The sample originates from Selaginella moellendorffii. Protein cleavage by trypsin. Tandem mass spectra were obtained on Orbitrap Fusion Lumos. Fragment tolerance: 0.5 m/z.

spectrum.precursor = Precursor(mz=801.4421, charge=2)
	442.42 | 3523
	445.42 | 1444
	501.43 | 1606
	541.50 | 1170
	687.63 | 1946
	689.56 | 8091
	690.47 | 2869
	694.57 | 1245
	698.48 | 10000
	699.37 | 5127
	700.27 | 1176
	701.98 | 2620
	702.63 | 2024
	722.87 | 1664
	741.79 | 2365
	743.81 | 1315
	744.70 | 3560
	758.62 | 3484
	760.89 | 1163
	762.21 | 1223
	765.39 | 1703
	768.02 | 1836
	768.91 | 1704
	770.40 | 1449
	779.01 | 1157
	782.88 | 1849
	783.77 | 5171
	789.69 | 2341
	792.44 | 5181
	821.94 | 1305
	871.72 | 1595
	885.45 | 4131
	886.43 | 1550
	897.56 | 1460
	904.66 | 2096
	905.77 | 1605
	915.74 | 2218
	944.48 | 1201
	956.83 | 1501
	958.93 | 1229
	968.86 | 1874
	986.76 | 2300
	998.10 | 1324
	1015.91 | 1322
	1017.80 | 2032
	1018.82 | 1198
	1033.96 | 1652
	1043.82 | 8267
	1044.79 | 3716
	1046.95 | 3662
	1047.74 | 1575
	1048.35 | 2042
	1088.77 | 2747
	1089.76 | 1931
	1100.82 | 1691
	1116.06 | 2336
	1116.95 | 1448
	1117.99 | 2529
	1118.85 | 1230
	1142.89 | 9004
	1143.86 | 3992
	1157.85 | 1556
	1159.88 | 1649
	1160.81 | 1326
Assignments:
- 445.42: y(4)
- 687.63: y(6)
- 758.62: y(7)
- 871.72: y(8)
- 986.76: y(9)
- 1043.82: y(10)
- 1142.89: y(11)
- 915.74: b(10)
- 1157.85: b(12)
- 442.42: b(5)-18
- 541.50: b(6)-18 or y(5)-17
- 792.44: precursor-18^2
- 1143.86: y(11) M+1
Best candidate: ATSTVVGDLAEINAIK - almost certain
Modified residues: none
Elemental formula: C69H120N18O25
Calculated mass: 1600.8672 Da
Error: +1.5 ppm
Share of listed intensity explained: 28%
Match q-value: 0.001
Neutral mass: 1600.870 Da
Residues the ladder does not order: A1-V5, E11-I12, N13-K16